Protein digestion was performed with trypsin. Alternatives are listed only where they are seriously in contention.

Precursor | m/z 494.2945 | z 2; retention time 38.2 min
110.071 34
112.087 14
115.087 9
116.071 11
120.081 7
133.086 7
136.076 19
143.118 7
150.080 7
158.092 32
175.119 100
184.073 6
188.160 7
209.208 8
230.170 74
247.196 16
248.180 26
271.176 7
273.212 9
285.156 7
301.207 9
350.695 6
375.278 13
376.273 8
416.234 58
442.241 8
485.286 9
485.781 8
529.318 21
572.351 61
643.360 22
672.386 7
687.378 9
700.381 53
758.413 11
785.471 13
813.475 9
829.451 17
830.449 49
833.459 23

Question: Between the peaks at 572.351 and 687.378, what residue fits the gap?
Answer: The spacing comes out at 115.027. That corresponds to aspartate (D), residue mass 115.027.

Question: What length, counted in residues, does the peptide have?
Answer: 7 residues.

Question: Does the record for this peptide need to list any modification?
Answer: Modified: yes (a TMT 6/10/11-plex tag on the N-terminus).

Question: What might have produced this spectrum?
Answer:
1) [TMT6plex]-ADINGLR	fairly confident

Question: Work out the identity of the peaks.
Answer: {"R-NH3 immonium": 112.087, "y1-NH3+": 158.092, "y1+": 175.119, "cleaved tag": 230.170, "y2-NH3+": 271.176, "a1+": 273.212, "int. ING": 285.156, "b1+": 301.207, "b2+": 416.234, "y4-NH3+": 442.241, "parent-H2O++": 485.286, "parent-NH3++": 485.781, "b3+": 529.318, "y5+": 572.351, "b4+": 643.360, "a5+": 672.386, "y6+": 687.378, "b5+": 700.381}

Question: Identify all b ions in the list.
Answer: b1, b2, b3, b4 and b5.

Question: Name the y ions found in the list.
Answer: y1, y5 and y6.

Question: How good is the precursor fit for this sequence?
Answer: The theoretical m/z is 494.2929, which gives an error of +3.3 ppm.